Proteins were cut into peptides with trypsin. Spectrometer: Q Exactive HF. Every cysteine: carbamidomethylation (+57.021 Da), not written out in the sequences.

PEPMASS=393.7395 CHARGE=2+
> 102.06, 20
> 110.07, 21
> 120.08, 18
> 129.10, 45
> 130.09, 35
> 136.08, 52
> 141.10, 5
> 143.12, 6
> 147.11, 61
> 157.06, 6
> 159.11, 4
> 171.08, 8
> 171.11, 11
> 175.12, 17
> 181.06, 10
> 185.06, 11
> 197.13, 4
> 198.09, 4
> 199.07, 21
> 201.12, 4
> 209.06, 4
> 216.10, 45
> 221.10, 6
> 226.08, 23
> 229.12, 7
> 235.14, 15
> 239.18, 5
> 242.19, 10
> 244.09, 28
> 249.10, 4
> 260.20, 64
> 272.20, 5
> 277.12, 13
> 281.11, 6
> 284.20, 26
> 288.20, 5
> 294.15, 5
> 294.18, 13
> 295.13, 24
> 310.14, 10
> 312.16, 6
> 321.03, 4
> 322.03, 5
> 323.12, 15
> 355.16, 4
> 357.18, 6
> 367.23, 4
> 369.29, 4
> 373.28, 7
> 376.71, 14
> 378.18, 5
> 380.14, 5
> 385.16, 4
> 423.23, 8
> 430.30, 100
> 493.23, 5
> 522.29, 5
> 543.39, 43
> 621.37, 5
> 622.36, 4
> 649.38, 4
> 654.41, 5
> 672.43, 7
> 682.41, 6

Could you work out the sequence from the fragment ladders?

Precursor (2+) at m/z 393.7395: neutral mass 785.464 Da.

In the y series, reading runs from the C-terminus and begins at water plus a proton (19.018):
y1 147.11: +128.09 = K
y2 260.20: +113.09 = L/I
y3 373.28: +113.08 = L/I
y4 430.30: +57.02 = G
y5 543.39: +113.09 = L/I
y6 672.43: +129.04 = E
How far from the last y ion to MH+? 114.04 = N

In the b series, reading runs from the N-terminus and begins at a proton (1.007):
b2 244.09: +243.08 = a gap that fits D + Q, or E + N, or G + W (order open)
b3 357.18: +113.09 = L/I

We match the spectrum to NEIGILK, calculated mass 785.465 Da. The steps do not tell L from I, so the letters chosen there are not shown by the ladders.

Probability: 99%
Annotated peaks: 430.30 = y4; 260.20 = y2; 147.11 = y1; 129.10 = y1-H2O; 216.10 = a2; 543.39 = y5; 130.09 = y1-NH3; 244.09 = b2; 284.20 = int IGI; 226.08 = b2-H2O; 102.06 = Imm-E; 171.11 = int IG; 242.19 = y2-H2O; 373.28 = y3; 672.43 = y6; 357.18 = b3; 143.12 = int IG-CO; 654.41 = y6-H2O; 272.20 = y5^2